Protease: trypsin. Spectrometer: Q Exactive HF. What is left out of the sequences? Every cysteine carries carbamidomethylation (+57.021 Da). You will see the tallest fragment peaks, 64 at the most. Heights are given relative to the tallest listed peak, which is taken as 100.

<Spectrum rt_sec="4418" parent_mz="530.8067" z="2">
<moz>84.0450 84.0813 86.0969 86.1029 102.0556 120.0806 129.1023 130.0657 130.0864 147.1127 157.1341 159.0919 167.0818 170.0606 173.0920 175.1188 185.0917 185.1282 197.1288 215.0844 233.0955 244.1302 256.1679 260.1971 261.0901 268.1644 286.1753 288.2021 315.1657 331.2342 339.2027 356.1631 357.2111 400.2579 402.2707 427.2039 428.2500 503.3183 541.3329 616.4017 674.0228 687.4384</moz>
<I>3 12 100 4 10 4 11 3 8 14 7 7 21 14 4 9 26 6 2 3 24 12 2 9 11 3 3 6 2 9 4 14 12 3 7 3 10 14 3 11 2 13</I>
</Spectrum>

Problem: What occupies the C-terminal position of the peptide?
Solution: The residue is lysine (K).

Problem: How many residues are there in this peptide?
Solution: Its length is 10 residues.

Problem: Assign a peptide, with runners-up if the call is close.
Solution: {"EMLAITAAIK": "99%"}

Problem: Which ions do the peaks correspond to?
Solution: [(84.0450, "imm(E-H2O)"), (84.0813, "imm(K-NH3)"), (86.0969, "imm(L/I)"), (102.0556, "a1"), (129.1023, "y1-H2O"), (130.0864, "y1-NH3"), (147.1127, "y1"), (157.1341, "int. LA-CO"), (173.0920, "int. TA"), (185.1282, "int. LA"), (233.0955, "a2"), (244.1302, "int. TAA"), (260.1971, "y2"), (261.0901, "b2"), (268.1644, "int. AIT-H2O"), (286.1753, "int. AIT"), (331.2342, "y3"), (356.1631, "b3-H2O"), (357.2111, "int. AITA"), (402.2707, "y4"), (427.2039, "b4-H2O"), (503.3183, "y5"), (616.4017, "y6"), (687.4384, "y7")]

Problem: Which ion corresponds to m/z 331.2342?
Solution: The ion at m/z 331.2342 is y3, corresponding to the last 3 residues (AIK), charge 1+.

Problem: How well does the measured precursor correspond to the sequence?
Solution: Theory gives m/z 530.8072; the error is then -0.9 ppm.

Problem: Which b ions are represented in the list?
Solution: b2.